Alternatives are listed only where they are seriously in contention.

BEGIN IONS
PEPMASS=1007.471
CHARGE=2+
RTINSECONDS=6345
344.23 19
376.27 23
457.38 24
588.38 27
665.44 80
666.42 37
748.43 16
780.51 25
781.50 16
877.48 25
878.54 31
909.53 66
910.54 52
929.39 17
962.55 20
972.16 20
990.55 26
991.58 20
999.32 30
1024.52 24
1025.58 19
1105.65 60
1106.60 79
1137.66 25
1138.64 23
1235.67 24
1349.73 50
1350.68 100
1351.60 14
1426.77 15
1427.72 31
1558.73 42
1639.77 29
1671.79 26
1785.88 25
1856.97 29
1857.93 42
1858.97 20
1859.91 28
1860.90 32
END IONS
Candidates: {"[TMT6plex]-NLMC[Carbamidomethyl]ELDEDC[Carbamidomethyl]EK[TMT6plex]": "99%"}
Mods: a TMT 6/10/11-plex tag on the N-terminus, carbamidomethylation on C4, carbamidomethylation on C10 and a TMT 6/10/11-plex tag on K12 | Chemical formula: C76[13C]8H138N18[15N]2O30S3 | Calculated monoisotopic mass: 2012.9259 Da | Explained intensity: 49% | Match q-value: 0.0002 | Protein match: Serine/threonine-protein kinase greatwall (MASTL, Q96GX5) | Location: 531-542 | Organism: Homo sapiens | Precursor neutral mass: 2012.927 Da | Residues the ladder does not order: C10-E11
Peak identities: y(3) 665.44, y(5) 909.53, b(7) 1105.65, b(9) 1349.73, y(3) isotope 666.42, precursor-17^2 999.32, b(3) 588.38, b(6) 990.55, b(5) 877.48, y(7) 1137.66, y(4) 780.51, y(6) 1024.52, b(2) 457.38, y(1) 376.27, b(6) isotope 991.58, a(6) 962.55, y(6) isotope 1025.58, b(1) 344.23, b(4) 748.43, y(4) isotope 781.50, y(9) 1426.77

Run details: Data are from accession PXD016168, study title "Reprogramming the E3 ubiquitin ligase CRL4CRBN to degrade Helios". Biological source: Homo sapiens. The digestion used trypsin. Tandem mass spectra were obtained on Orbitrap Fusion Lumos by means of CID fragmentation. Fragment masses are of low resolution, good to about 0.5 m/z.